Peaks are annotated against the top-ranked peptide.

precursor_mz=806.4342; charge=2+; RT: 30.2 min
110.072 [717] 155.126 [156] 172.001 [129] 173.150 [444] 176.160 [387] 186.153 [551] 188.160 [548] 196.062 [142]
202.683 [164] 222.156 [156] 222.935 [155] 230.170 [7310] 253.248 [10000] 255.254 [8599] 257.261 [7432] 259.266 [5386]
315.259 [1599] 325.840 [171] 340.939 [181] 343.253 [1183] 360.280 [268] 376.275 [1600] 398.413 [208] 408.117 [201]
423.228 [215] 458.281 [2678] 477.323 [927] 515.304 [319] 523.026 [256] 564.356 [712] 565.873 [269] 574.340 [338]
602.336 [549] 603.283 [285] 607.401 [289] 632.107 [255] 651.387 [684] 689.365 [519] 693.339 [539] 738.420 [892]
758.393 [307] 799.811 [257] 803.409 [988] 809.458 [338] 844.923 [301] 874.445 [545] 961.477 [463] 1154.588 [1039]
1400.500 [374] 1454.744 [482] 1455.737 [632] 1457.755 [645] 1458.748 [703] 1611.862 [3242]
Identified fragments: whole tag (230.170); parent (1611.862); b2 (458.281); y1 (376.275); a1 (315.259); b1 (343.253); y10 (1154.588); b6 (803.409); y2 (477.323); y5 (738.420); y3 (564.356); y4 (651.387); b4 (602.336); b7 (874.445); b5 (689.365); b8 (961.477); y6 (809.458); a4 (574.340); b3 (515.304)
Suggested sequence: [+229.1629]-LDGSSNASSSTK[+229.1629]
Confidence in the match: high
Alternative assignments: -
Modified residues: a TMT 6/10/11-plex tag on the N-terminus and a TMT 6/10/11-plex tag on K12
Molecular formula: C60[13C]8H116N16[15N]2O26
Calculated mass: 1610.8517 Da
Precursor error: +1.3 ppm
Matched intensity: 38%
Bond coverage: 11 of 11
Protein: PI31 proteasome regulator N-terminal domain-containing protein (KIW84_034312, A0A9D4XY92)
Location: 151-162
Organism: Pisum sativum
Residues whose order the peaks leave open: none

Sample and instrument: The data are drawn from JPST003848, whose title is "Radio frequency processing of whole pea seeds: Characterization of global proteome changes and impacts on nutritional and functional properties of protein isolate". This one is from Lathyrus oleraceus subsp. oleraceus. Experimental condition: material: seed protein isolate. Digest: trypsin. Run on Q Exactive.